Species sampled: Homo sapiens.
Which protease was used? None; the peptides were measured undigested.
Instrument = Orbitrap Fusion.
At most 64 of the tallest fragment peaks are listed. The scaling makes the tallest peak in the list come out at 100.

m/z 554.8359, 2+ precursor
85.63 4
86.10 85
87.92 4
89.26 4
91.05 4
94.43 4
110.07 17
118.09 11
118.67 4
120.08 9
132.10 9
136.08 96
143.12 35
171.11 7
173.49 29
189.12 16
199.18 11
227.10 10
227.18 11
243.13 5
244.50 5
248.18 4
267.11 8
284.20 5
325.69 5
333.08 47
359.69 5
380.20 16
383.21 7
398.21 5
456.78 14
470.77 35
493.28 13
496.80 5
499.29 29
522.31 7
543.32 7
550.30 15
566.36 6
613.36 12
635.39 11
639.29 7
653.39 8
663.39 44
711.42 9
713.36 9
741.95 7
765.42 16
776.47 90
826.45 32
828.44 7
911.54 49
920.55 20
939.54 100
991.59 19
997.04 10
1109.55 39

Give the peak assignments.
86.10 -> imm. L/I, 118.09 -> y1, 171.11 -> y2-H2O, 189.12 -> y2, 199.18 -> a2, 227.18 -> b2, 284.20 -> y3-H2O, 543.32 -> y6, 566.36 -> b5, 653.39 -> b6, 920.55 -> b9, 991.59 -> b10

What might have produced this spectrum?
#1 LLPELSGPLAV - secure